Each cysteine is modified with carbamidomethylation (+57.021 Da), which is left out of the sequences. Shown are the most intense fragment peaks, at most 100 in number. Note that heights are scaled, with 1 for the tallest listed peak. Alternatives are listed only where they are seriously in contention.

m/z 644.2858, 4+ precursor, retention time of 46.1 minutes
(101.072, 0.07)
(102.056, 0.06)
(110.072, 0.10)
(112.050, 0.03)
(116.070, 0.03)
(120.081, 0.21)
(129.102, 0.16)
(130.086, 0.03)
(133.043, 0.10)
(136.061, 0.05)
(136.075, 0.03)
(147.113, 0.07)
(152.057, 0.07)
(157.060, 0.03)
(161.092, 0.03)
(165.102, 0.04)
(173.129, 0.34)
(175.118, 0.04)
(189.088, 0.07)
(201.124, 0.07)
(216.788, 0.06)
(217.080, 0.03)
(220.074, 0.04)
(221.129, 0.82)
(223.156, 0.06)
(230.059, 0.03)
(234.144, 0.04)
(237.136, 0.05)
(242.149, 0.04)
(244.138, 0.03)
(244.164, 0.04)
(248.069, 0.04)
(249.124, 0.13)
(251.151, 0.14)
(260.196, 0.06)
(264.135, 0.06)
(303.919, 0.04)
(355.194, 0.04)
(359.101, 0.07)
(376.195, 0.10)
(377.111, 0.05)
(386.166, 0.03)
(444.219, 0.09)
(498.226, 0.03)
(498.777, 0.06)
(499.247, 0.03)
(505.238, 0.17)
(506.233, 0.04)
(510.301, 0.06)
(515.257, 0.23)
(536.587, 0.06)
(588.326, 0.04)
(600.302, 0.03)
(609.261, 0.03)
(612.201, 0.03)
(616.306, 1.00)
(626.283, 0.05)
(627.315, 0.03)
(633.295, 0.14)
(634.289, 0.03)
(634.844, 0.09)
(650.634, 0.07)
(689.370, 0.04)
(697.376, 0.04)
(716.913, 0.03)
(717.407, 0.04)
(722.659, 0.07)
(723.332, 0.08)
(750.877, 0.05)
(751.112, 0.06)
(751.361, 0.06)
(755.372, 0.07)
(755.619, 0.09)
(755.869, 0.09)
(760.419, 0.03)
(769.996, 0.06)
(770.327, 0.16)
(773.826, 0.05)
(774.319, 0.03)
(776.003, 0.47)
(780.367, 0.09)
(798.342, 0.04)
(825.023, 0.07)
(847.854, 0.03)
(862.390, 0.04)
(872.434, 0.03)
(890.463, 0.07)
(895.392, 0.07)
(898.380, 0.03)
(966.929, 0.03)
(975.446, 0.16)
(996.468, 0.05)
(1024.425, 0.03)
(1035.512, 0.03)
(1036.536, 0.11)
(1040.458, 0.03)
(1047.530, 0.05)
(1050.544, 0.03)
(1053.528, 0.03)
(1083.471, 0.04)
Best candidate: TFCSEPEKVDKDNEDFQESNR, very high, 99%
Mods: only the fixed ones
Cleavages seen: 11 of 20
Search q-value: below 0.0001
Source protein: Ceruloplasmin (Cp, Q61147)
Organism: Mus musculus
Neutral mass: 2573.114 Da
Peaks accounted for:
101.072  Q immonium
102.056  E immonium
120.081  F immonium
133.043  C(cam) immonium
175.118  y1
221.129  a2
249.124  b2
359.101  int(CSE-H2O)
376.195  y3
377.111  int(CSE)
505.238  y4
633.295  y5
650.634  y16³⁺
722.659  y18³⁺
776.003  y19³⁺
780.367  y6
825.023  y20³⁺
895.392  y7
966.929  y16-NH3²⁺
975.446  y16²⁺
1024.425  y8

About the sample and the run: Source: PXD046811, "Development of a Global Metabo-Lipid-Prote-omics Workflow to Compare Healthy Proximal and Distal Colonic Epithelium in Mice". Origin (species): Mus musculus. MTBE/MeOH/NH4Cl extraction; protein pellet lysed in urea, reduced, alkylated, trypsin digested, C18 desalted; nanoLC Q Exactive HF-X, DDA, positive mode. Sample conditions: genotype: wild type; health: healthy. Enzyme used for proteolysis: trypsin. The measurements used Q Exactive HF-X as the mass spectrometer and HCD for fragmentation.